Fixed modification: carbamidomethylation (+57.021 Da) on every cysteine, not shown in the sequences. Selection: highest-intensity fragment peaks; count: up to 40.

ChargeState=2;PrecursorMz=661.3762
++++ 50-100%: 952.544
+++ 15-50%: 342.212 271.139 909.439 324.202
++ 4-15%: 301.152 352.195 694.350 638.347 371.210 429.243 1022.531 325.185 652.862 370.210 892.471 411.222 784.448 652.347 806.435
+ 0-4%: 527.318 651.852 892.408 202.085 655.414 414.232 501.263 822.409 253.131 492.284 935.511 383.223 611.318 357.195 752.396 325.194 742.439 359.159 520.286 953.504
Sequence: VNGVPAELLNPAK [probable]
Mods: none | Elemental formula: C59H100N16O18 | Precursor mass error: -1.7 ppm | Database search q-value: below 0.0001 | Protein: Phosphoenolpyruvate carboxykinase (ATP) (PCK1, P10963) | Measured neutral mass: 1320.738 Da | Order not fixed by the main ion series: V1-G3, P5-A6, N10-K13
Peak labels:
- 429.243: y4
- 655.414: y6
- 784.448: y7
- 952.544: y9
- 271.139: b3
- 370.210: b4
- 935.511: y9-NH3
- 253.131: b3-H2O
- 352.195: b4-H2O
- 520.286: b6-H2O
- 342.212: a4
- 652.862: precursor-NH3++
- 325.185: int. LNP
- 411.222: int. PAEL
- 638.347: int. PAELLN

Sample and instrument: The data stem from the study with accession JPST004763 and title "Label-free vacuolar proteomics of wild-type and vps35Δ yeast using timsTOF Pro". This one is from Saccharomyces cerevisiae. Sample details: strain: BY4741; material: isolated vacuoles; genotype: wild type; time: stationary phase. The digesting enzyme was trypsin. Analysis was carried out on timsTOF Pro.